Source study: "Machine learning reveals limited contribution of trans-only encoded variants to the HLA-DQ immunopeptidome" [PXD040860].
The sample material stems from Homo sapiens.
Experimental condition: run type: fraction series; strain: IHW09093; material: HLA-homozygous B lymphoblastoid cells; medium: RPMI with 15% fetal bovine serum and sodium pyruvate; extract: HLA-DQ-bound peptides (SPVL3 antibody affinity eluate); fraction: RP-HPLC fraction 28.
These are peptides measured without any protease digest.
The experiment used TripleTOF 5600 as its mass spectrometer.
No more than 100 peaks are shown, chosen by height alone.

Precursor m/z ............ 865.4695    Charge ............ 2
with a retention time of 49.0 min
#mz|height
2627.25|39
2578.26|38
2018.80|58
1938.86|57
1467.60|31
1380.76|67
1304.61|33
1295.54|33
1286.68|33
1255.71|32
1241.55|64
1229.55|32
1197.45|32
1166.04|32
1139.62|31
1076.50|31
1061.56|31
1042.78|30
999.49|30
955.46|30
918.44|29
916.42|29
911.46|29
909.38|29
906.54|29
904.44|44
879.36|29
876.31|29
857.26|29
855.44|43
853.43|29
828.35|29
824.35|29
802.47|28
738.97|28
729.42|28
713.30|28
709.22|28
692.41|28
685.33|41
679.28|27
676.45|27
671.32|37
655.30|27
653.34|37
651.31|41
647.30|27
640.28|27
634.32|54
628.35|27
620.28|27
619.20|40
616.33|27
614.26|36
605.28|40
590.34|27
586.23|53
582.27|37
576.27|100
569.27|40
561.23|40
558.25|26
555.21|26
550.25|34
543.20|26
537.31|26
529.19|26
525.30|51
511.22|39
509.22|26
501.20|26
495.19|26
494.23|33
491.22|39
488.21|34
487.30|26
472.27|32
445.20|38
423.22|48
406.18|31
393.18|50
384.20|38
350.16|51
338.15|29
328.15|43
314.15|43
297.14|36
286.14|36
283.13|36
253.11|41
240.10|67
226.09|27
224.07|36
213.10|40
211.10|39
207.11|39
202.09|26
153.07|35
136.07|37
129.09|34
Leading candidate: VRAVSVEAAVTPAEPYA, 90%
Elemental formula: C77H124N20O25; Matched intensity: 9%; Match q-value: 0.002; Protein: Transmembrane protein 132A (TMEM132A, Q24JP5); Organism: Homo sapiens; Order not shown by the fragments: V1-V4, S5-A8, A9-T11, A13-E14, Y16-A17
Annotated peaks: 136.07 (immonium Y), 253.11 (y2), 350.16 (y3), 550.25 (y5), 647.30 (y6), 918.44 (y9), 1304.61 (y13), 1380.76 (b14)